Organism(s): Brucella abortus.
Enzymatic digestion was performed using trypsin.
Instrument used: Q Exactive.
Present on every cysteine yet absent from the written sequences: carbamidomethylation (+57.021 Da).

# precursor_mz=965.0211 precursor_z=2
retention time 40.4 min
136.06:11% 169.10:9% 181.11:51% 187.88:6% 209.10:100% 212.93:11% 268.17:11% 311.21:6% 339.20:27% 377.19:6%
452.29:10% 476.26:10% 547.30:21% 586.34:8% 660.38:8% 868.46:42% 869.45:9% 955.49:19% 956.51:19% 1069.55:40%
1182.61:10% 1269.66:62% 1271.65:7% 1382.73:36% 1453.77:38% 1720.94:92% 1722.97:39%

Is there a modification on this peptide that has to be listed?
The answer is no.

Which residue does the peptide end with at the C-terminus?
Arginine, R.

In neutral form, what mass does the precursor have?
Applying (m/z − 1.00728) × 2 yields 1928.028 Da.

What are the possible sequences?
1) HAPAVAISINSPGGAPVQSR: firm, 99%

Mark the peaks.
169.10 internal AP
181.11 a2
209.10 b2
268.17 internal PAV
339.20 internal APAV
377.19 b4
452.29 internal PAVAI
476.26 b5
547.30 b6
586.34 y5
660.38 b7
868.46 y9
869.45 b19-NH3^2
955.49 y10
956.51 parent-NH3^2
1069.55 y11
1182.61 y12
1269.66 y13
1382.73 y14
1453.77 y15
1720.94 y18

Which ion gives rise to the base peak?
For m/z 209.10, the assignment is b2: the first 2 residues (HA), charge 1+.

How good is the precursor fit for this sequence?
Theoretical m/z 965.0187; mass error +2.5 ppm.